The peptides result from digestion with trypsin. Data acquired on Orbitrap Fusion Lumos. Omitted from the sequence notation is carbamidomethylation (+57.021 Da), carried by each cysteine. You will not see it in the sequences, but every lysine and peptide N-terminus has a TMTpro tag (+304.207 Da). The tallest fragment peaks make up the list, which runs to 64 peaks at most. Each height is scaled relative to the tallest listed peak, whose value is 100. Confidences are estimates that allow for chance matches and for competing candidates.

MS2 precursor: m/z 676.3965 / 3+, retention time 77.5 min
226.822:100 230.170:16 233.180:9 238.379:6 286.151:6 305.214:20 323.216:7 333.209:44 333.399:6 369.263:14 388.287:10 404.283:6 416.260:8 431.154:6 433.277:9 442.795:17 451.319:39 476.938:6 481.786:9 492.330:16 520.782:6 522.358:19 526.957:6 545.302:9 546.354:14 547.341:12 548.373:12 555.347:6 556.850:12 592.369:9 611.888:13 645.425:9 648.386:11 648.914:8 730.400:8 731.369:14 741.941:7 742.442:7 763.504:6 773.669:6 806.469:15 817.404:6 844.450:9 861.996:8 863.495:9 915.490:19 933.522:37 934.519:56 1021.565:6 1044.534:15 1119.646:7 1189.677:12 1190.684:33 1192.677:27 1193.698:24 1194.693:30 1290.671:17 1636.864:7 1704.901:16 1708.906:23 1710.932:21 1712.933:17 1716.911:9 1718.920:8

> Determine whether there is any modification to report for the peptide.
No reportable modification.

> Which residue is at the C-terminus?
Arginine, i.e. R.

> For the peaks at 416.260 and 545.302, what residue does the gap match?
A residue mass of 129.043, that of glutamate (E), matches the observed gap of 129.042.

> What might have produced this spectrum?
KFVEALGEELQR (0.99)

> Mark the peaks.
416.260,y3
545.302,y4
731.369,y6
844.450,y7
915.490,y8
1044.534,y9
1290.671,y11
369.263,b1++
442.795,b2++
492.330,b3++
556.850,b4++
592.369,b5++
648.914,b6++
741.941,b8++
806.469,b9++
286.151,y2-NH3
305.214,intact tag
742.442,b8++ isotope

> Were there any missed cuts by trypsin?
The count is 1, after K1.

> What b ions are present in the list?
b1, b2, b3, b4, b5, b6, b8 and b9.

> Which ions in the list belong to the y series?
y3, y4, y6, y7, y8, y9 and y11.

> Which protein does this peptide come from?
Cytochrome c domain-containing protein (Bd1159, Q6MNS8), residues 479 to 490.